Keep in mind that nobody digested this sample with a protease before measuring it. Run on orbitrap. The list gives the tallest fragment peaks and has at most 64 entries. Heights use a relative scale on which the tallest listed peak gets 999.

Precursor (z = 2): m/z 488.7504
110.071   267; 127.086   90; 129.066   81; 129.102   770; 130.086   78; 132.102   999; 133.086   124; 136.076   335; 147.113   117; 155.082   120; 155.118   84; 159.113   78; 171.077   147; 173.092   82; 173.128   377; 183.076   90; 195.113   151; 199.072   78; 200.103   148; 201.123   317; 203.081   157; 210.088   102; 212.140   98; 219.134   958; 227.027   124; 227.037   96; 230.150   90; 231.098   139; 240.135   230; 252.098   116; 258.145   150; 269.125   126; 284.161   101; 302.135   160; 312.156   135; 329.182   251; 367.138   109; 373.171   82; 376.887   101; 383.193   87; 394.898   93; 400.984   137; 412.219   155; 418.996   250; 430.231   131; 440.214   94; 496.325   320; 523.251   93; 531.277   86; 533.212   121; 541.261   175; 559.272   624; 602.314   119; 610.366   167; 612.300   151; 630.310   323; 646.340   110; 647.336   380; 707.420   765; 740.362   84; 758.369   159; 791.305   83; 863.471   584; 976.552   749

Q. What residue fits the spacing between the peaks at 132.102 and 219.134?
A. Measured gap 87.032 versus residue mass 87.032: a match to serine (S).

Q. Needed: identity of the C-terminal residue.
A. L/I (leucine or isoleucine).

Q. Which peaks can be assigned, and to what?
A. 132.102 y1 +L | 219.134 y2 +S | 258.145 b2 +KE | 329.182 b3 +A | 430.231 b4 +T | 559.272 b5 +E | 630.310 b6 +A | 758.369 b7 +Q | 201.123 y2-H2O | 240.135 b2-H2O | 312.156 b3-NH3 | 412.219 b4-H2O | 541.261 b5-H2O | 612.300 b6-H2O | 740.362 b7-H2O | 230.150 a2 | 531.277 a5 | 602.314 a6 | 302.135 internal-EAT | 373.171 internal-ATEA

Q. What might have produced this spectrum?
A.
- KEATEAQSL (very high)

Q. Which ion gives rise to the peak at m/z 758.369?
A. The identity of the m/z 758.369 peak is b7: the first 7 residues (KEATEAQ), charge 1+.

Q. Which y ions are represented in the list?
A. y1 and y2.

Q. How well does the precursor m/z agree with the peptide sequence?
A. Theoretical m/z = 488.7509, thus error = -1.1 ppm.